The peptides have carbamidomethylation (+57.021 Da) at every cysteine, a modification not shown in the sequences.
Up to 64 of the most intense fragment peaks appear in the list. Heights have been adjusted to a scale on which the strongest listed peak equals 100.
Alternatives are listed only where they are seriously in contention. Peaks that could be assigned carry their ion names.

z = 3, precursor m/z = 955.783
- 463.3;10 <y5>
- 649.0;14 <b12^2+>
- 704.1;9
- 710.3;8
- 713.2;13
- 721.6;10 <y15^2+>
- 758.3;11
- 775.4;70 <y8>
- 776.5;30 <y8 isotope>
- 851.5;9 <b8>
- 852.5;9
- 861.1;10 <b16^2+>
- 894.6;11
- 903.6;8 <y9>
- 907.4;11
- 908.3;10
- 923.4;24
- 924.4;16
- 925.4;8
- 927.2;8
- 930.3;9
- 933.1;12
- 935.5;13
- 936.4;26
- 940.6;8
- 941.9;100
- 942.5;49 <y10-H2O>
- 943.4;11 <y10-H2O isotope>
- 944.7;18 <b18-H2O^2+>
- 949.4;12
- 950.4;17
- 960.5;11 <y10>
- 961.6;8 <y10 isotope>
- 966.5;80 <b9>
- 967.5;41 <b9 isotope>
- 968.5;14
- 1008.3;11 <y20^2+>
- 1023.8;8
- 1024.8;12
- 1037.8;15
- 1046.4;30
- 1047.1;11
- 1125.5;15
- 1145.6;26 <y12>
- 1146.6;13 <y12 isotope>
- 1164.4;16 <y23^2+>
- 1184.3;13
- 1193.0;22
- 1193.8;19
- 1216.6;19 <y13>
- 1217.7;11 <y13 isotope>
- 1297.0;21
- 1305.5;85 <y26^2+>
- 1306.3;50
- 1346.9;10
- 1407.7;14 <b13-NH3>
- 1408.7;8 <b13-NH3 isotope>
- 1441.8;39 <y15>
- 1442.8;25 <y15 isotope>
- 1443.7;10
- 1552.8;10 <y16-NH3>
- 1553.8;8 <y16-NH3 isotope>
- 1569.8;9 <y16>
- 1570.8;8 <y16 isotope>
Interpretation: [+43.0058]-GRPQGPSQDSSRQPQAGQGQPSQSGSGR [fairly high]
Modifications: carbamylation on the N-terminus | Chemical formula: C111H181N45O45 | Theoretical neutral mass: 2864.3258 Da | Neutral mass: 2864.327 Da | Residues the ladder does not order: G1-R2, P3-G5, P6-Q8, S10-R12, P14-Q15, G17-Q18, P21-Q23, S24-R28

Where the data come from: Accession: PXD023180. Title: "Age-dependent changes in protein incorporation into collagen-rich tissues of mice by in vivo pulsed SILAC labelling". Organism: Mus musculus. Recorded for this sample: treatment: pulsed SILAC heavy lysine diet. Protein digestion was performed with trypsin. Ion dissociation was performed by CID. The fragment scans are low resolution (about ±0.5 m/z).